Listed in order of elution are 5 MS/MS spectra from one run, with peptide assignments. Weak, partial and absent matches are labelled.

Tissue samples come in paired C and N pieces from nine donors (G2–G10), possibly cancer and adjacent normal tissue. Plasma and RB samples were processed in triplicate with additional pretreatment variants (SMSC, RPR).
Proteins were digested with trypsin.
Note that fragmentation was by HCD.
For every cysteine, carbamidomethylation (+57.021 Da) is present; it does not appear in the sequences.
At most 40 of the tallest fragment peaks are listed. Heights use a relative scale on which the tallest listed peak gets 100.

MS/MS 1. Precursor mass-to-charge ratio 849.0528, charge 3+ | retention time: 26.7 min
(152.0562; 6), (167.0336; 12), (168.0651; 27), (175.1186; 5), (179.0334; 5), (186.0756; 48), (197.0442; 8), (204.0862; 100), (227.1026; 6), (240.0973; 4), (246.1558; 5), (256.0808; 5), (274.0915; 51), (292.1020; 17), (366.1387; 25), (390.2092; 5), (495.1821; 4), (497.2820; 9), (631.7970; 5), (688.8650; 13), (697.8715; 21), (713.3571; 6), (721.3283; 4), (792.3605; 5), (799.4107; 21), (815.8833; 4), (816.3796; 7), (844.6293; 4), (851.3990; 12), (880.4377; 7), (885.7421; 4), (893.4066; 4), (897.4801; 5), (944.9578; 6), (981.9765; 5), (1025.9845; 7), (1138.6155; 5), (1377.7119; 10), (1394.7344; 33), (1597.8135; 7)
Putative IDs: {"QQLQALS(O-HexNAc2Hex1NeuAc2)EPQPR": "90%"}
Modified residues: O-linked sugar of composition HexNAc2Hex1NeuAc2 on S7; Formula: C103H169N23O51; Matched intensity: 73%
Annotation: 204.09 ox HexNAc, 274.09 ox NeuAc-H2O, 186.08 ox HexNAc-H2O, 1394.73 Y0, 168.07 ox HexNAc-2H2O, 366.14 ox HexHexNAc, 697.87 Y0^2+, 799.41 Y1^2+, 292.10 ox NeuAc, 497.28 y4, 1597.81 Y1, 713.36 y6, 227.10 EP internal, 175.12 y1, 1138.62 y10, 897.48 y8, 240.10 b2-NH3

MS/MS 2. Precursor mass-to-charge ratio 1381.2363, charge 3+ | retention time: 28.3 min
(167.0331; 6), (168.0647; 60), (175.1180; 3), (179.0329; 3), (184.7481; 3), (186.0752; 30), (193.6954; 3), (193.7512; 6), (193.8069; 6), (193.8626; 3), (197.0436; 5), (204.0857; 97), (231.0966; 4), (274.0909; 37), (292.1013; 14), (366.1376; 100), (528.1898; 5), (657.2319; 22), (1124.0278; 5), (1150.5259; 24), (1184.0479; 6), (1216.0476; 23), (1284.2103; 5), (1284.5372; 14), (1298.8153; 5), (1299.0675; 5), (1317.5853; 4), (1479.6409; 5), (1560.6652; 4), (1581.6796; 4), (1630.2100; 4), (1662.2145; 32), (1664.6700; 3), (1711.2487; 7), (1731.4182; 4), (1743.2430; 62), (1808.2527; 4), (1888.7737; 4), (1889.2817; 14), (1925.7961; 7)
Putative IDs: none found

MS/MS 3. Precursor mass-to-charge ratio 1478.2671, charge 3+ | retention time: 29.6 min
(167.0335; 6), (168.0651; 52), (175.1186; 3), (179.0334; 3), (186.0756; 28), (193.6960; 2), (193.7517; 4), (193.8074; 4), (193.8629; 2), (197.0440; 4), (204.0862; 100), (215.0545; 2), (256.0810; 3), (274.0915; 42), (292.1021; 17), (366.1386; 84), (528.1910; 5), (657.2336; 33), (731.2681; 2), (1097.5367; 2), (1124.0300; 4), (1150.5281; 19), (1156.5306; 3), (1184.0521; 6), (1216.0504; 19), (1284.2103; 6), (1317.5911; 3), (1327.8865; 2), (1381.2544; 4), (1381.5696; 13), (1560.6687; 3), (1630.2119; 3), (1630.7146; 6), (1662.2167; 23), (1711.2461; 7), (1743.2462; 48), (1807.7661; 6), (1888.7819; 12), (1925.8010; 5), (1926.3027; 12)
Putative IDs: no reliable match

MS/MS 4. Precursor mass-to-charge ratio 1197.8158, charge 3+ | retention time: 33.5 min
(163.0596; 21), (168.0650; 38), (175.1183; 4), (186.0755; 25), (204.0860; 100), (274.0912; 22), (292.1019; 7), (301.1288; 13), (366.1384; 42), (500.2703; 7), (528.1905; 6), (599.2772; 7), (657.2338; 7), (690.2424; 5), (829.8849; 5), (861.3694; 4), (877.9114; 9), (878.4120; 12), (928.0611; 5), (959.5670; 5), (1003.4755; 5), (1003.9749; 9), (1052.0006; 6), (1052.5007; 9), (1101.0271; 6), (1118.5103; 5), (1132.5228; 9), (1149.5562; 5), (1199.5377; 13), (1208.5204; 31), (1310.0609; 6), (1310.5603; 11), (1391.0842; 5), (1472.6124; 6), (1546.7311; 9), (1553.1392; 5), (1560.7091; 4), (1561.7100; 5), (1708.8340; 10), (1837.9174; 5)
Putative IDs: {"YHYNGSLMDGTLFDSSYSR, glycosylated (about 1378 Da of glycan, composition uncertain)": "90%"}
Annotation: 204.09 ox HexNAc, 366.14 ox HexHexNAc, 168.07 ox HexNAc-2H2O, 1208.52 Y1^2+, 186.08 ox HexNAc-H2O, 301.13 b2, 1310.56 Y2^2+ isotope, 1132.52 y10, 599.28 y5, 528.19 ox Hex2HexNAc, 1310.06 Y2^2+, 1391.08 Y3^2+, 1553.14 Y5^2+, 175.12 y1, 861.37 y7

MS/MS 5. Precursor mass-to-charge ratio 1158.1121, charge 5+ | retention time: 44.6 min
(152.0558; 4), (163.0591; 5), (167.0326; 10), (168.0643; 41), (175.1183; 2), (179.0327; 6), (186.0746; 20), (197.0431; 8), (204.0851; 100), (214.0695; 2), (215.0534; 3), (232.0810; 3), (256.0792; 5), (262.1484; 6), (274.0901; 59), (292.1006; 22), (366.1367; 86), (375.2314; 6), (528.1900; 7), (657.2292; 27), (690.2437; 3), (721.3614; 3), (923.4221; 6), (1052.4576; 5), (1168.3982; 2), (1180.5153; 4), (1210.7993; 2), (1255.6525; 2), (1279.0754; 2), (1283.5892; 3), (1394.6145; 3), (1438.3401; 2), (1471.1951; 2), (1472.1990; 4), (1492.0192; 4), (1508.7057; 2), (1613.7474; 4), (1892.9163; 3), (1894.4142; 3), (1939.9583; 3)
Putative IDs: no peptide assigned